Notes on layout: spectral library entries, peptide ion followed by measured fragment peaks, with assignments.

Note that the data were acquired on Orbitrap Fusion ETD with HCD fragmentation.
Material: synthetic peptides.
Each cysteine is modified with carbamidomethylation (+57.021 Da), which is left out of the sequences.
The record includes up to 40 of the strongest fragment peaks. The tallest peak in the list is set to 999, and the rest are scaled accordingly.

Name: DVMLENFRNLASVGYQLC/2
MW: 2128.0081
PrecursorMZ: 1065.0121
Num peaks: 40
101.0709 181 Q immonium
136.0755 247 Y immonium
178.2106 82
179.0483 812 y1+
187.1077 153 a2+
193.0968 192 int. GY-CO
214.1543 82 int. QL-CO
215.1025 210 b2+
221.0920 203 int. GY
242.1500 105 int. QL
292.1317 999 y2+
346.1425 225 b3+
349.1504 638 int. GYQ
402.1800 275 y3-H2O+
403.1632 165 y3-NH3+
420.1898 220 y3+
448.2166 77 int. VGYQ
459.2228 80 b4+
462.2349 253 int. GYQL
640.2763 81 y5+
686.8377 71 b12-H2O++
687.3433 100 b12-H2O++ iso1
1005.4634 90
1119.5254 147 b9+
1204.6145 93 a10+
1232.6111 170 b10+
1275.6532 164 a11+
1303.6481 392 b11+
1372.6514 84 b12-H2O+
1390.6750 251 b12+
1461.7488 349 a13+
1489.7482 397 b13+
1490.7430 428 b13+ iso1
1546.7695 125 b14+
1547.7687 136 b14+ iso1
1681.8126 71
1682.8376 73
1709.8337 71 b15+
1710.8313 101 b15+ iso1
1838.8788 69
How sure: high

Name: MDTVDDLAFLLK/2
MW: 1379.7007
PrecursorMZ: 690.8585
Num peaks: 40
104.0527 263 M immonium
110.0712 54
120.0802 203 F immonium
129.1020 67 y1-H2O+
136.0754 83
147.1125 89 y1+
147.3983 61
147.4100 75
147.4212 75
147.4335 66
173.1285 285 int. TV-CO
174.0574 81
175.1192 68
178.2154 236
201.0691 79
201.1239 183 int. TV
215.1019 56 int. VD
219.0791 172 a2+
243.1166 243
247.0742 406 b2+
260.1964 165 y2+
310.1777 73
330.1110 239 b3-H2O+
346.1386 59
348.1225 380 b3+
373.2800 90 y3+
409.2451 77
520.3473 99 y4+
560.3176 58
561.1284 53
562.2519 55
647.8539 53
675.3358 96
704.4737 78 y6+
819.4969 195 y7+
934.5230 999 y8+
935.5109 183 y8+ iso1
1033.5942 414 y9+
1134.6427 460 y10+
1249.6624 299 y11+
How sure: high

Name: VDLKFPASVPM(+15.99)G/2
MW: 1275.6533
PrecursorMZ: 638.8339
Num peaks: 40
110.0715 45
120.0806 55 F immonium
129.1023 77
136.0758 33
147.1126 24
147.4107 21
153.1022 20
159.0767 15 y2-CH4SO+
159.0912 33
187.1074 22 a2+
199.1797 21
201.1229 13
215.1387 25
217.1345 22
223.0747 99 y2+
233.0582 13
238.1180 26
242.1862 32 int. LK
245.0954 166 int. PM(+15.99)
256.1295 120 y3-CH4SO+
320.1271 999 y3+
355.1979 35 y4-CH4SO+
419.1973 26 y4+
456.2787 30 b4+
502.2667 37
585.3412 34 b5-H2O+
602.3712 15
603.3527 96 b5+
607.3377 28
612.3541 23
630.3550 63
702.4158 25
743.4503 40 a7+
771.4336 32 b7+
810.4786 37
833.4719 21
858.4735 28 b8+
929.5416 49 a9+
939.5281 53 b9-H2O+
957.5421 175 b9+
How sure: high

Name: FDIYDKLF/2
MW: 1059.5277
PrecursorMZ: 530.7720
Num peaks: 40
120.0807 999 F immonium
129.1021 240
136.0757 59 Y immonium
166.0861 261 y1+
191.1175 87
201.1237 58 int. DI-CO
217.0971 241
226.1179 77
229.1181 48 int. DI
235.1073 503 a2+
244.1288 211 int. DK
249.1588 60 int. IY-CO
263.1022 753 b2+
277.1538 47 int. IY
279.1697 42 y2+
339.2019 45
357.2139 102 int. DKL
376.1860 166 b3+
389.1810 46
392.1790 67 int. DIY
399.7217 75 y6++
407.1916 229 int. YDK
407.2644 133 y3+
434.2338 44
493.2421 40
502.2637 131
507.2077 43 int. DIYD
520.2760 482 int. IYDK
522.2919 277 y4+
615.3486 70
633.3592 237
654.2722 51 b5+
667.3402 38 y5-H2O+
685.3542 542 y5+
730.3763 40
748.3853 160
798.4400 352 y6+
877.4415 65 b7-H2O+
895.4541 140 b7+
913.4636 212 y7+
How sure: high

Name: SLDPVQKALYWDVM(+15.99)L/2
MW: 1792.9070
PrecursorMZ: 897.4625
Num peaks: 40
136.0757 145 Y immonium
159.0914 155 W immonium
166.0862 125
169.1335 101 int. PV-CO
173.1281 290 a2+
183.1491 324
187.1074 146
197.1280 110 int. PV
201.1229 177 b2+
211.1439 146
215.1389 371 y2-CH4SO+
233.1314 172
247.1104 157 int. VM(+15.99)
261.1265 126 y2-H2O+
279.1369 999 y2+
302.1132 129 int. WD
316.1505 203 b3+
325.1868 182 int. PVQ
362.1373 195 int. DVM(+15.99)
378.2058 213 y3+
455.2122 122
465.1768 170 int. YWD
548.2149 91 int. WDVM(+15.99)
551.2893 149
637.4002 131 int. PVQKAL
640.3317 127 b6+
679.3094 93 y5+
709.3589 111
800.4601 126
839.4631 198 b8+
865.9636 117
952.5472 258 b9+
986.5302 96
993.5103 107
1101.5756 156
1115.6117 189 b10+
1122.5675 128
1269.6396 122
1416.7126 101 b12+
1417.7443 91
How sure: high

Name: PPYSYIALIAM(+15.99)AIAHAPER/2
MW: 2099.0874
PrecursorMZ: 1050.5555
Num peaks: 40
116.7257 42
175.1181 33 y1+
178.2210 60
183.1488 32
211.1431 32
243.1153 78
310.2119 36
358.1740 45 b3+
376.1863 42
401.2129 59 y3+
439.2540 78
445.2080 48 b4+
472.2512 46 y4+
586.3224 119
590.2576 39 b5-H2O+
608.2745 58 b5+
609.3070 34 y5+
680.3494 39 y6+
693.3611 46 a6+
699.4052 54
721.3533 98 b6+
792.3984 65 b7+
793.4173 35 y7+
814.4314 58
864.4664 40 y8+
885.4665 36
905.4789 84 b8+
947.5018 43 y9-CH4SO+
1002.0263 64 y18++
1018.5498 999 b9+
1041.5474 74 precursor-H2O++
1082.5393 95 y10+
1089.6023 31 b10+
1131.6257 57 y11-CH4SO+
1195.6218 63 y11+
1244.7026 45 y12-CH4SO+
1308.6865 66 y12+
1315.7582 70 y13-CH4SO+
1379.7579 73 y13+
1428.8438 29 y14-CH4SO+
How sure: high